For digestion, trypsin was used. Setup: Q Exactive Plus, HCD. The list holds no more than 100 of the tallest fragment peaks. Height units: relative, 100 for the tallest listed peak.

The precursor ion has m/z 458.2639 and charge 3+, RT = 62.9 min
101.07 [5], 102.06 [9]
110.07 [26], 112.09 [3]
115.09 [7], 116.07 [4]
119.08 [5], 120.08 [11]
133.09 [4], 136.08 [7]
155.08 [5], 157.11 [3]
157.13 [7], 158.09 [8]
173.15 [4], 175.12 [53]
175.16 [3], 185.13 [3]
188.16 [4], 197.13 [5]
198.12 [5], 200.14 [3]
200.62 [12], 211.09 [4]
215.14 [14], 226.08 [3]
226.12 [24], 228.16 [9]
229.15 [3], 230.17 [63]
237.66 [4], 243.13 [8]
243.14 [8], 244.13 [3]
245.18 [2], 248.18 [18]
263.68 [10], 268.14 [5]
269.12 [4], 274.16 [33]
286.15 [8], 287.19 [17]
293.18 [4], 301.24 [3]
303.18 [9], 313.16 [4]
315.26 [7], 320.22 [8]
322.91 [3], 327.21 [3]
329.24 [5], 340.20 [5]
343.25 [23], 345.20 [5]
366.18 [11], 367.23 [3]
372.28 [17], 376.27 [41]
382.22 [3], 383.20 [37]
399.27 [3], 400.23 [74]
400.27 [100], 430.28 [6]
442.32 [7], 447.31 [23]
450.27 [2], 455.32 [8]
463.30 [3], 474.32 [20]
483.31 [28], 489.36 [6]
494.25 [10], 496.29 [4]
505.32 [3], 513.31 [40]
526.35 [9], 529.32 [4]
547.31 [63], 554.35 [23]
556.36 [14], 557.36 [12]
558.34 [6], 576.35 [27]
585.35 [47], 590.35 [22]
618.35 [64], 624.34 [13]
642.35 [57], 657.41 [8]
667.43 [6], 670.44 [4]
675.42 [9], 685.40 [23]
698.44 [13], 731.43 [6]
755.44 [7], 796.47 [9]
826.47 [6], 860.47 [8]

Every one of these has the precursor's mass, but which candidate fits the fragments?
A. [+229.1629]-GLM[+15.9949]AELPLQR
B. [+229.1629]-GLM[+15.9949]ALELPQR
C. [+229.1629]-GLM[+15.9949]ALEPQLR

Answer: B
How many b and y ions match? 10 for A, 14 for B and 11 for C.

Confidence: 0.99
Peak identities: 101.07 [imm. Q] | 102.06 [imm. E] | 112.09 [imm. R-NH3] | 157.11 [y1-H2O] | 157.13 [internal-AL-CO] | 158.09 [y1-NH3] | 175.12 [y1] | 185.13 [internal-AL] | 198.12 [internal-PQ-CO] | 200.62 [y3++] | 215.14 [internal-LE-CO] | 226.12 [internal-PQ] | 230.17 [tag ion] | 243.13 [internal-LE] | 286.15 [y2-NH3] | 287.19 [b1] | 303.18 [y2] | 372.28 [a2] | 382.22 [y3-H2O] | 383.20 [y3-NH3] | 400.23 [y3] | 400.27 [b2] | 483.31 [b3-CH4SO] | 496.29 [y4-NH3] | 513.31 [y4] | 547.31 [b3] | 554.35 [b4-CH4SO] | 590.35 [a4] | 618.35 [b4] | 624.34 [y5-H2O] | 642.35 [y5] | 667.43 [b5-CH4SO] | 731.43 [b5] | 755.44 [y6] | 796.47 [b6-CH4SO] | 826.47 [y7] | 860.47 [b6]